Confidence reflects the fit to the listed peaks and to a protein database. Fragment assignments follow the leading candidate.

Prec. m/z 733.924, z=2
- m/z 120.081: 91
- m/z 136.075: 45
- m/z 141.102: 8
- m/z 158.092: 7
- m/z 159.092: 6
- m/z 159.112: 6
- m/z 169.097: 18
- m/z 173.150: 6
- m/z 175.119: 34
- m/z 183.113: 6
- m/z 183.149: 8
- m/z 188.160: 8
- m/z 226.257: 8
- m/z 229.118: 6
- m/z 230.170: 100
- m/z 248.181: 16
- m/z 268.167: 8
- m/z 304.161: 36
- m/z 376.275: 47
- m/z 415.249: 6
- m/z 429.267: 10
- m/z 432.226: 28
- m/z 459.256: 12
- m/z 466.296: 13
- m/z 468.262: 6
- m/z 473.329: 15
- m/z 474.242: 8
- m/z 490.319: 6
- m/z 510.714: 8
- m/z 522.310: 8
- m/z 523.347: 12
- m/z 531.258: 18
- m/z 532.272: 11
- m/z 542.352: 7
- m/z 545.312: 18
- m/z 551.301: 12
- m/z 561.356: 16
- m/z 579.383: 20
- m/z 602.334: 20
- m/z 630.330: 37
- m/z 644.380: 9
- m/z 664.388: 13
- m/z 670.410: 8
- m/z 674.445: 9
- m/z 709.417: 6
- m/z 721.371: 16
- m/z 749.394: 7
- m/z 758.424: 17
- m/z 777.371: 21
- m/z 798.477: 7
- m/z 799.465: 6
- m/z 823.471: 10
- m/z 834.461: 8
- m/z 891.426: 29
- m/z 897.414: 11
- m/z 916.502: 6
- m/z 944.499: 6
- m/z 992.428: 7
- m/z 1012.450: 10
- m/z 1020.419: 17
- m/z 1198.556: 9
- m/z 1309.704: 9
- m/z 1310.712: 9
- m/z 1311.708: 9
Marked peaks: y1 (376.275) | y2 (523.347) | y3 (709.417) | y4 (823.471) | b2 (432.226) | b3 (545.312) | b4 (644.380) | b5 (758.424) | b6 (944.499) | a6 (916.502) | imm. F (120.081) | imm. W (159.092) | tag ion (230.170)
Suggested sequence: (tmt)-SDLVNWFK(tmt)
Est. probability: 99%
Lower-ranked matches: -
Calculated monoisotopic mass: 1465.8335 Da | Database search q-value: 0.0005 | Taxon: Homo sapiens

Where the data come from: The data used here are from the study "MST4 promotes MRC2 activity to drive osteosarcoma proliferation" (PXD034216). Taxon: Homo sapiens. Experimental condition: strain: SaOS-2; material: osteosarcoma cells; tmt mix: MST4 overexpression and empty vector control, three replicates each. Proteins were subjected to digestion with trypsin. The mass spectrometer used was Orbitrap Fusion, with HCD as the fragmentation method.